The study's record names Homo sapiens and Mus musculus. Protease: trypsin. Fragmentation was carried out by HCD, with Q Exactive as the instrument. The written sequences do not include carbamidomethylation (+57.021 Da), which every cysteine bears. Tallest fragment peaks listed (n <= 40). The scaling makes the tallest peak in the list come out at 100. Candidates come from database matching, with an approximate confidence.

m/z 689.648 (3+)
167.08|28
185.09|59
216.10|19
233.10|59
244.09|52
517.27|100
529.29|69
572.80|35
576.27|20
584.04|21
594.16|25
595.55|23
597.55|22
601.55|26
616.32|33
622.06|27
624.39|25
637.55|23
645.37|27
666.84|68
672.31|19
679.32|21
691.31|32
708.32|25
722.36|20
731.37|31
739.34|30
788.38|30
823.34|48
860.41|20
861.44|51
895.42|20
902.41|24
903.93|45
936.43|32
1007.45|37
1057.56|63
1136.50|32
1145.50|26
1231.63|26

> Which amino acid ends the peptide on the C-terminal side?
Residue: arginine (R).

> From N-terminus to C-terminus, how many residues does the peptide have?
The peptide has 20 residues.

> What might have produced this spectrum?
EMSGSNETSSPVSEKPSASR
Confidence: 0.99

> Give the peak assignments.
517.27 [y5], 529.29 [y10 2+], 666.84 [y13 2+], 1057.56 [y10], 185.09 [internal-SP], 233.10 [a2], 244.09 [internal-NE], 861.44 [y8], 903.93 [y18 2+], 572.80 [y11 2+], 616.32 [y12 2+], 731.37 [y14 2+], 788.38 [y15 2+], 167.08 [internal-SP-H2O], 645.37 [y6], 1231.63 [y12], 895.42 [y18-NH3 2+], 860.41 [y17 2+], 722.36 [y14-H2O 2+], 216.10 [internal-NE-CO]

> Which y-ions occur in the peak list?
y5, y6, y8, y10, y11, y12, y13, y14, y15, y17 and y18.

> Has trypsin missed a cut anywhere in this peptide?
No missed sites.